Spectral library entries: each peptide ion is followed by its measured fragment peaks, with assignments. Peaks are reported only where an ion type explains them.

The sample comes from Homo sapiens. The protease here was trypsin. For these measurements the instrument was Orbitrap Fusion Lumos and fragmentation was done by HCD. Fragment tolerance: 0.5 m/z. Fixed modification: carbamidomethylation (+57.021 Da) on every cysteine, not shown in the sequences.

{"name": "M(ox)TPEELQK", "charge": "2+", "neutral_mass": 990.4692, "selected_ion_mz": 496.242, "peak_mz": [743.4,249.1,323.7,221.1,487.3,372.2,744.4,129.1,646.3,147.1,275.2,517.3,844.4,328.1], "height": [100,32,29,28,27,25,23,18,17,11,10,10,6,6], "ann": ["y_6+","b_2+","y_5++","a_2+","parent-H2O++","y_6++","y_6+ 13C","y_1-H2O+","y_5+","y_1+","y_2+","y_4+","y_7+","b_3-H2O+"]}
Match probability: 0.99